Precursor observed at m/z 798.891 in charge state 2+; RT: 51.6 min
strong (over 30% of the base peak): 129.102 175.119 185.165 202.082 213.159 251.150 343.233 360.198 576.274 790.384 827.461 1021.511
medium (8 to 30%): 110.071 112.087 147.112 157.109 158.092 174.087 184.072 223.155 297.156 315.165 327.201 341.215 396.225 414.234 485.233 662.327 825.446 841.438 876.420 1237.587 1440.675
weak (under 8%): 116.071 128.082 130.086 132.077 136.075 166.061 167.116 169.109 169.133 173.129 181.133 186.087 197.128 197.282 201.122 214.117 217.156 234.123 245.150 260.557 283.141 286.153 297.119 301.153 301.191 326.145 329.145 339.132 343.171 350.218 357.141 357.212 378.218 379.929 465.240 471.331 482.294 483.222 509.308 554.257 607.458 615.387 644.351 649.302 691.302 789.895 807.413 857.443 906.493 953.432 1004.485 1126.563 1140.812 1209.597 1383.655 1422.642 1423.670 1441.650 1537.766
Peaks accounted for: 175.119 -> y1 | 360.198 -> y3 | 576.274 -> y5 | 691.302 -> y6 | 953.432 -> y8 | 1383.655 -> y12 | 1440.675 -> y13 | 644.351 -> b6 | 807.413 -> b7 | 1021.511 -> b9 | 1237.587 -> b11 | 157.109 -> y1-H2O | 158.092 -> y1-NH3 | 286.153 -> y2-NH3 | 343.171 -> y3-NH3 | 1004.485 -> b9-NH3 | 1209.597 -> a11 | 789.895 -> precursor-H2O++ | 112.087 -> R-NH3 immonium | 136.075 -> Y immonium
Putative peptide: RGPGLYYVDSEGQR (very high)
Elemental formula: C69H105N21O23; Calculated mass: 1595.7692 Da; Residues whose order the peaks leave open: P3-Y6, S10-E11, G12-Q13

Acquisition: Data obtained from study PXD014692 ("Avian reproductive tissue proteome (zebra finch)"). This one is from Taeniopygia guttata. Sample details: run type: fraction series; extract: RIPA buffer protein extract, SDS-PAGE in-gel tryptic digest. Proteins were proteolysed with trypsin. Acquired on Q Exactive with HCD.